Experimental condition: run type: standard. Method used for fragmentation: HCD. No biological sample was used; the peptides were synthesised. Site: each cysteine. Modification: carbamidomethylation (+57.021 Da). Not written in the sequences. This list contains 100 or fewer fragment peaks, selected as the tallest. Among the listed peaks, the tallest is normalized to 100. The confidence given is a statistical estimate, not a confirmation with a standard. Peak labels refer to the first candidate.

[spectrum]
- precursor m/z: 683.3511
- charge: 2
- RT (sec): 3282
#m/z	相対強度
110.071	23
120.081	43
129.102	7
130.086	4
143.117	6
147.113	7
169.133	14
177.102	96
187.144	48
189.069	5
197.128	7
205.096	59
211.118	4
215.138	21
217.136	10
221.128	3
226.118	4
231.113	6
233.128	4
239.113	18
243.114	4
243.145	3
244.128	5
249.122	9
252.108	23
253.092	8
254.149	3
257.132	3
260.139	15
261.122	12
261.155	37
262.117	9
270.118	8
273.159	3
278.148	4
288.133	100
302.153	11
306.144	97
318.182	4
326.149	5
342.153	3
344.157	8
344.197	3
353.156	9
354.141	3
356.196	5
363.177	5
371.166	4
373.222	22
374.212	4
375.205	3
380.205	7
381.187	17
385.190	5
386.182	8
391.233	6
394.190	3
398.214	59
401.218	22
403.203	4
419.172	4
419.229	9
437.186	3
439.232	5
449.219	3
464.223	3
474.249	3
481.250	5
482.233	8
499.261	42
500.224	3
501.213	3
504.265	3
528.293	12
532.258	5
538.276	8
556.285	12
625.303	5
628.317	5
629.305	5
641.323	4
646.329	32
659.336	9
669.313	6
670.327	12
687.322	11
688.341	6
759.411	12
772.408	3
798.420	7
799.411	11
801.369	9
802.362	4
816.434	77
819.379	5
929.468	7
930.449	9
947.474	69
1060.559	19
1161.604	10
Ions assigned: y1 at 147.113, y2 at 261.155, y3 at 398.214, y4 at 499.261, y5 at 646.329, y6 at 759.411, y7 at 816.434, y8 at 947.474, y9 at 1060.559, y10 at 1161.604, b2 at 205.096, b3 at 306.144, b4 at 419.229, y1-18 at 129.102, y1-17 at 130.086, y2-18 at 243.145, y2-17 at 244.128, y3-18 at 380.205, y3-17 at 381.187, y4-18 at 481.250, y4-17 at 482.233, y5-18 at 628.317, y5-17 at 629.305, y7-18 at 798.420, y7-17 at 799.411, y8-18 at 929.468, y8-17 at 930.449, b3-18 at 288.133, b4-18 at 401.218, b5-18 at 532.258, a2 at 177.102, a3 at 278.148, a4 at 391.233, internal TL-28 at 187.144, internal MG at 189.069, internal TL-18 at 197.128, internal TH-28 at 211.118, internal TL at 215.138, internal FT-28 at 221.128, internal FT-18 at 231.113, internal TH at 239.113, internal FT at 249.122, internal HN at 252.108, internal LMG at 302.153, internal GLF at 318.182, internal THN at 353.156, internal FTH at 386.182, internal TLMG at 403.203, internal MGLF at 449.219, internal FTHN at 500.224, imm H at 110.071, imm F at 120.081
Top hit: GFTLMGLFTHNK
Est. probability: 99%
Mods: none
Calculated mass: 1364.6911 Da
Precursor error: -2.5 ppm
Measured neutral mass: 1364.688 Da
Order not fixed by the main ion series: G1-F2